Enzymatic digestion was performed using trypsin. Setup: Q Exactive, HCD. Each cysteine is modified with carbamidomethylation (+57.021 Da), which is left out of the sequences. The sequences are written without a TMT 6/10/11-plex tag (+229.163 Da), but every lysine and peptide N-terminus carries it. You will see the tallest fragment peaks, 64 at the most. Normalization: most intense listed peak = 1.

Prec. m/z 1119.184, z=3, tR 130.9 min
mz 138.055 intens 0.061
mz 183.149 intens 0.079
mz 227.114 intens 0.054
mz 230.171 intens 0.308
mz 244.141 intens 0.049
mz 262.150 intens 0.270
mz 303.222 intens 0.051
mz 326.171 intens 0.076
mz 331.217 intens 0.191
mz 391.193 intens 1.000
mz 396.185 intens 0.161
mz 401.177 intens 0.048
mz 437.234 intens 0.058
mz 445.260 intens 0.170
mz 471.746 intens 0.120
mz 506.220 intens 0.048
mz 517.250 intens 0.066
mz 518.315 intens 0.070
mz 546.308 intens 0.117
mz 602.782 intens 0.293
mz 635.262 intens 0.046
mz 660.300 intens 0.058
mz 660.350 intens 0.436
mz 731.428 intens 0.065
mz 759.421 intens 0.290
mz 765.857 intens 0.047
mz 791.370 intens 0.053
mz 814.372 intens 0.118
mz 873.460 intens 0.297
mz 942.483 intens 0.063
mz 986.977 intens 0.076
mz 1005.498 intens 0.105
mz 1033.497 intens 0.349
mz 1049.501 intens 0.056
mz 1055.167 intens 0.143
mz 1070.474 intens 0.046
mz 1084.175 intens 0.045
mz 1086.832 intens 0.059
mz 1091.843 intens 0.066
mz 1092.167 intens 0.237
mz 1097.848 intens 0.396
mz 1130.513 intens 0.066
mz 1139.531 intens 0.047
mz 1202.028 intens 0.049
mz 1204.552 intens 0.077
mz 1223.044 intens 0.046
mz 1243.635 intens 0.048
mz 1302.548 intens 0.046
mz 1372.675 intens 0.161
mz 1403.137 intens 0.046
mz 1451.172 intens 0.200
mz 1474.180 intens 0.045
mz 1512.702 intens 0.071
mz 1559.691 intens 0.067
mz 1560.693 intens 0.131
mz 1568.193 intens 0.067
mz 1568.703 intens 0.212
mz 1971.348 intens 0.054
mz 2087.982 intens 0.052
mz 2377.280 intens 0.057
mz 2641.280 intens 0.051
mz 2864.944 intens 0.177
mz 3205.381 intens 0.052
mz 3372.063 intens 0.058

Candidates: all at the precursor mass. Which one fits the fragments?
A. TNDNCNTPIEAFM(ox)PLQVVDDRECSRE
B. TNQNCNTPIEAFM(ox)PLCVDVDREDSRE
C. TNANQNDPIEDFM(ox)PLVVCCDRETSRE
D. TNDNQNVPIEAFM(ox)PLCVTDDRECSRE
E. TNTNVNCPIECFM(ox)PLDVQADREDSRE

Best fit: E
The b and y ions that match come to 5 for A, 7 for B, 3 for C, 4 for D and 17 for E.

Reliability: 90%
Ions assigned:
ion	m/z
y3+	391.193
y4+	506.220
y5+	635.262
y6+	791.370
y6++	396.185
y10+	1204.552
y10++	602.782
y11++	660.300
b1+	331.217
b2+	445.260
b3+	546.308
b4+	660.350
b5+	759.421
b6+	873.460
b7+	1033.497
b9+	1243.635
b10+	1372.675
y11-NH3+	1302.548
y13-NH3+	1512.702
b16-CH4SO+	2087.982
b23-H2O++	1474.180
a1+	303.222
a3+	518.315
a5+	731.428
a7+	1005.498
parent-CH4SO+++	1097.848
internal SR	244.141
internal PLD	326.171
internal DRE	401.177
intact tag	230.171